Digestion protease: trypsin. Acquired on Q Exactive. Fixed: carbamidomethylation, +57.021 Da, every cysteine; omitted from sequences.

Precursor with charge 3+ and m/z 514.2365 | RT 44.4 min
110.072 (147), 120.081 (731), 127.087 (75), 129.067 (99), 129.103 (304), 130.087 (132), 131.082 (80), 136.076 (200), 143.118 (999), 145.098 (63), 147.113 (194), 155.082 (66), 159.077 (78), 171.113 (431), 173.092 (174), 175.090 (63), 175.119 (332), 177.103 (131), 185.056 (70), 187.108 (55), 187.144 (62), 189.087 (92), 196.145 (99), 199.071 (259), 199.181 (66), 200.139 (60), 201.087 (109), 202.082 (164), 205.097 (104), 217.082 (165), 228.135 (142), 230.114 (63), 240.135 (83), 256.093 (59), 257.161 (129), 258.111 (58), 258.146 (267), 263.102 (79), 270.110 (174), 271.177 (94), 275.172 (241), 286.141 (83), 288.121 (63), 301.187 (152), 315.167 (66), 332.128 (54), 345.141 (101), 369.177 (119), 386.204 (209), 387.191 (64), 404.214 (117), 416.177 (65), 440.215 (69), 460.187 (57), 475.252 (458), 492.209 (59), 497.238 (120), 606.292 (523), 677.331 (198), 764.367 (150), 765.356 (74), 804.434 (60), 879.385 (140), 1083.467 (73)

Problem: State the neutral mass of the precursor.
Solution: 1539.688 Da, the result of (m/z minus 1.00728) times 3.

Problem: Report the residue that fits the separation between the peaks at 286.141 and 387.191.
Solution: The difference is 101.050, which corresponds to threonine (T), residue mass 101.048.

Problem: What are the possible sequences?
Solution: AVDTAGFDSAMAEQK
Chance of being right: 0.99

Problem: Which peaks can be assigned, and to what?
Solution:
m/z 120.081: imm F
m/z 129.067: internal-AG
m/z 129.103: y1-H2O
m/z 130.087: y1-NH3
m/z 131.082: internal-SA-CO
m/z 143.118: a2
m/z 145.098: internal-TA-CO
m/z 147.113: y1
m/z 155.082: internal-TA-H2O
m/z 159.077: internal-SA
m/z 171.113: b2
m/z 173.092: internal-TA
m/z 177.103: internal-GF-CO
m/z 189.087: internal-DT-CO
m/z 199.071: internal-DT-H2O
m/z 201.087: internal-AE
m/z 205.097: internal-GF
m/z 217.082: internal-DT
m/z 230.114: internal-TAG
m/z 257.161: y2-H2O
m/z 258.111: internal-EQ
m/z 258.146: a3
m/z 263.102: internal-FD
m/z 270.110: internal-DTA-H2O
m/z 275.172: y2
m/z 286.141: b3
m/z 288.121: internal-DTA
m/z 332.128: internal-MAE
m/z 345.141: internal-DTAG
m/z 369.177: b4-H2O
m/z 386.204: y3-H2O
m/z 387.191: b4
m/z 404.214: y3
m/z 440.215: b5-H2O
m/z 460.187: internal-MAEQ
m/z 475.252: y4
m/z 497.238: b6-H2O
m/z 606.292: y5
m/z 677.331: y6
m/z 764.367: y7
m/z 879.385: y8

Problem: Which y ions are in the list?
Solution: y1, y2, y3, y4, y5, y6, y7 and y8.

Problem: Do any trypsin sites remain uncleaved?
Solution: No site was missed.